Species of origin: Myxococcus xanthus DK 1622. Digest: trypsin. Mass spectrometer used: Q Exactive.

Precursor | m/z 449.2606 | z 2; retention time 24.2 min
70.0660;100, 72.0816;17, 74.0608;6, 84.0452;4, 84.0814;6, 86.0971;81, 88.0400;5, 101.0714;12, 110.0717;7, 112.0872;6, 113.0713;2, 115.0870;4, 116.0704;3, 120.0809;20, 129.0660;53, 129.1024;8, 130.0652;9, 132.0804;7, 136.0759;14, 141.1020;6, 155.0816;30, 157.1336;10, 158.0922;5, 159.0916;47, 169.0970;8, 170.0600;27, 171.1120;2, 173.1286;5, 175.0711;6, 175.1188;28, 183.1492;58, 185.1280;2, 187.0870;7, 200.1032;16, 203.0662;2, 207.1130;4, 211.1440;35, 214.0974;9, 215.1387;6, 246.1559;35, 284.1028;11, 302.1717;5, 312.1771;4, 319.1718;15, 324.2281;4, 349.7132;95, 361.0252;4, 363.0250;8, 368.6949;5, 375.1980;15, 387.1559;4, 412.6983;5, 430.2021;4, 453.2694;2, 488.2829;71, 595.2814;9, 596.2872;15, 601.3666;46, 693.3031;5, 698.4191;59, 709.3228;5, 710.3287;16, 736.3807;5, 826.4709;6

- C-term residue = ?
  Arginine, symbol R.

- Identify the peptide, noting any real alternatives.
  AGAPLLEAR (confidence 99%)

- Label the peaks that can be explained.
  {"y1": 175.1188, "y2": 246.1559, "y3": 375.1980, "y4": 488.2829, "y5": 601.3666, "y6": 698.4191, "y6 2+": 349.7132, "y8": 826.4709, "b2": 129.0660, "b3": 200.1032, "y1-NH3": 158.0922, "a2": 101.0714, "internal AP-CO": 141.1020, "internal AP": 169.0970, "internal PL-CO": 183.1492, "internal PL": 211.1440, "internal PLL": 324.2281, "internal PLLE": 453.2694, "imm(P)": 70.0660, "imm(E-H2O)": 84.0452, "imm(L/I)": 86.0971, "imm(R-NH3)": 112.0872}